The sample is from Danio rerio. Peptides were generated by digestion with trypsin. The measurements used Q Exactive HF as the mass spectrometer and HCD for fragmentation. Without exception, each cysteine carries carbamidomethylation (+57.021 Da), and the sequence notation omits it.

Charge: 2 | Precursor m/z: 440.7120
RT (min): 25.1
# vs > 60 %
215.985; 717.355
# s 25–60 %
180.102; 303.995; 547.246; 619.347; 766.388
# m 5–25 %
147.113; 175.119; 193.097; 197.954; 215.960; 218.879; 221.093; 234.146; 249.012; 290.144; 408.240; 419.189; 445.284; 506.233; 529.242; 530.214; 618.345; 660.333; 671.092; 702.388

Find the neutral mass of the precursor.
Taking the proton mass 1.00728 off the m/z and then multiplying by 2 gives 879.409 Da.

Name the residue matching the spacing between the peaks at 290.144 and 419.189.
The two peaks differ by 129.045; this matches glutamate (E), residue mass 129.043.

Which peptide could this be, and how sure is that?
{"YGLQEDR": "firm"}

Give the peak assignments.
175.119 = y1, 193.097 = a2, 221.093 = b2, 290.144 = y2, 419.189 = y3, 529.242 = y4-H2O, 547.246 = y4, 660.333 = y5, 717.355 = y6

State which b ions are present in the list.
b2.

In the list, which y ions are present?
y1, y2, y3, y4, y5 and y6.